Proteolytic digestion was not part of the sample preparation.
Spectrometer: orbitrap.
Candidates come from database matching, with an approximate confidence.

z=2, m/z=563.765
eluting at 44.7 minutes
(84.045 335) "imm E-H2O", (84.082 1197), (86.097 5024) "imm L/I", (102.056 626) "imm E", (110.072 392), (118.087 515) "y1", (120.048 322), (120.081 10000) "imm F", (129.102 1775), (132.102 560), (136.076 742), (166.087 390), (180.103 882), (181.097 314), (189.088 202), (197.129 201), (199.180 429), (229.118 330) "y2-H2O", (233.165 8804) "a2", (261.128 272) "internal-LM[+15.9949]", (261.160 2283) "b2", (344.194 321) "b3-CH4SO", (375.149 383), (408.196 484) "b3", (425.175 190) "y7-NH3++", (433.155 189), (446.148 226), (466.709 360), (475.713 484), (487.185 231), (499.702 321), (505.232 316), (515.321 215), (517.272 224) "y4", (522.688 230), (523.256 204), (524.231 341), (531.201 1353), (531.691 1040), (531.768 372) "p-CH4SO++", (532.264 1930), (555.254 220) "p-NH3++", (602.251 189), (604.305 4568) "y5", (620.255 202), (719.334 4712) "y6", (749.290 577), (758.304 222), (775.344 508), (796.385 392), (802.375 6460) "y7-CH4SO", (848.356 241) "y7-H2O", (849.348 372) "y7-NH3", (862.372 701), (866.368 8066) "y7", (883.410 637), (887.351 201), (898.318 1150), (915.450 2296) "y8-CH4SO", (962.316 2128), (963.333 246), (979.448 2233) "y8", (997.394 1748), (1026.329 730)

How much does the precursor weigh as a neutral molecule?
Take the m/z, subtract 1.00728, multiply what remains by 2, and you get 1125.515 Da.

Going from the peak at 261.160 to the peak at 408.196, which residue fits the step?
The spacing of 147.036 matches methionine (M) with oxidation, whose residue mass is 147.035.

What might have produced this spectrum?
1. FLM[+15.9949]DSRNEV - secure, 99%

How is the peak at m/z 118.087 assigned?
Assignment for m/z 118.087: y1, i.e. the last residue (V), charge 1+.

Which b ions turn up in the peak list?
b2 and b3.

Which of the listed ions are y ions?
y1, y4, y5, y6, y7 and y8.